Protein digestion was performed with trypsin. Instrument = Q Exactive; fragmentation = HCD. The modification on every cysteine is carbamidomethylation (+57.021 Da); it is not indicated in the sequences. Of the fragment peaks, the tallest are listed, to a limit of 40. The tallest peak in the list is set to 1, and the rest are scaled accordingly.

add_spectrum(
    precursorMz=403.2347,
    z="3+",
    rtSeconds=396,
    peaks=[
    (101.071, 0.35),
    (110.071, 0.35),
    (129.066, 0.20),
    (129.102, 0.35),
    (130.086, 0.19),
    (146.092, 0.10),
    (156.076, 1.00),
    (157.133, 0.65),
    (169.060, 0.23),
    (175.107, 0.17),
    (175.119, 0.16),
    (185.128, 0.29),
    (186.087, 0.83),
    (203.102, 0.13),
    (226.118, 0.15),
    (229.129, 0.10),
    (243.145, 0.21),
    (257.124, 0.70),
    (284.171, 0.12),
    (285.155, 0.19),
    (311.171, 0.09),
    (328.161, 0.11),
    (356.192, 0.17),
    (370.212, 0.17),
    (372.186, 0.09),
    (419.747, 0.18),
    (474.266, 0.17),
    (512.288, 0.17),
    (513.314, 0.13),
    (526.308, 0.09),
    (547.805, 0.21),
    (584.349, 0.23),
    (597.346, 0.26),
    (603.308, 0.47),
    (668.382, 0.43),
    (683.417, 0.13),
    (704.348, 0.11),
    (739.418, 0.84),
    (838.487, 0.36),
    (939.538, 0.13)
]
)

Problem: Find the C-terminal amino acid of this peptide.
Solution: Histidine, symbol H.

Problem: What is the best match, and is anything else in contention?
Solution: IAGQVAAANKKH, 0.99

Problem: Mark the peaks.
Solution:
101.071	Imm-Q
110.071	Imm-H
129.066	int. AG
156.076	y1
157.133	a2
185.128	b2
186.087	int. GQ
243.145	int. NK
257.124	int. AGQ
284.171	y2
285.155	int. GQV
328.161	int. AAAN
356.192	int. AGQV
370.212	b4
419.747	y8^2+
512.288	y10^2+
526.308	y4
547.805	y11^2+
597.346	y5
668.382	y6
739.418	y7
838.487	y8

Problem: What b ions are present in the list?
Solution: b2 and b4.